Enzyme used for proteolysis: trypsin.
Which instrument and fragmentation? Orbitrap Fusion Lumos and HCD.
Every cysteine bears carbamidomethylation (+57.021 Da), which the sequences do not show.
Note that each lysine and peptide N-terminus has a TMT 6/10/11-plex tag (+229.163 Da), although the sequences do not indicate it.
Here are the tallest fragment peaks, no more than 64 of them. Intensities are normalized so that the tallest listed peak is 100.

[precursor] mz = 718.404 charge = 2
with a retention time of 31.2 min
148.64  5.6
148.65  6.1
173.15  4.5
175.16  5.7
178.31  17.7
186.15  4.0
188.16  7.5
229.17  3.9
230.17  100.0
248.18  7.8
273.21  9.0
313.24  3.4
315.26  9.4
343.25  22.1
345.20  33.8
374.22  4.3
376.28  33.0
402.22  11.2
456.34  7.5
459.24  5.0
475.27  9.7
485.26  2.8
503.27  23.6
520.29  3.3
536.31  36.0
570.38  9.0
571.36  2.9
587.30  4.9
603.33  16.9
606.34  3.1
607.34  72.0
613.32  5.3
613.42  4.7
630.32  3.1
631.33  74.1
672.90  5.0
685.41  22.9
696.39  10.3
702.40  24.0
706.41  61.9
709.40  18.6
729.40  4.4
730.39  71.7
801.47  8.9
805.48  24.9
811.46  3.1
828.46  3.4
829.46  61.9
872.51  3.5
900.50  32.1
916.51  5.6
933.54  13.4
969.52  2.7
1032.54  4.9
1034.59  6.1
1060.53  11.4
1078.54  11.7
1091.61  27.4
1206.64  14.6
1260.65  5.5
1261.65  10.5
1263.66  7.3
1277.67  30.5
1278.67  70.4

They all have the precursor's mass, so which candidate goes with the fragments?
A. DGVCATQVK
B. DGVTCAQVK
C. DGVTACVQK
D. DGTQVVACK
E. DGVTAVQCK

(D)
Matching b and y ions: 6 for A, 6 for B, 6 for C, 16 for D and 8 for E.

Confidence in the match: 99%
Fragment assignments:
| m/z | ion |
|---|---|
| 230.17 | intact tag |
| 345.20 | b1+ |
| 374.22 | a2+ |
| 376.28 | y1+ |
| 402.22 | b2+ |
| 475.27 | a3+ |
| 485.26 | b3-H2O+ |
| 503.27 | b3+ |
| 536.31 | y2+ |
| 603.33 | a4+ |
| 607.34 | y3+ |
| 613.32 | b4-H2O+ |
| 631.33 | b4+ |
| 702.40 | a5+ |
| 706.41 | y4+ |
| 709.40 | parent-H2O++ |
| 730.39 | b5+ |
| 801.47 | a6+ |
| 805.48 | y5+ |
| 811.46 | b6-H2O+ |
| 829.46 | b6+ |
| 872.51 | a7+ |
| 900.50 | b7+ |
| 916.51 | y6-NH3+ |
| 933.54 | y6+ |
| 1032.54 | a8+ |
| 1034.59 | y7+ |
| 1060.53 | b8+ |
| 1091.61 | y8+ |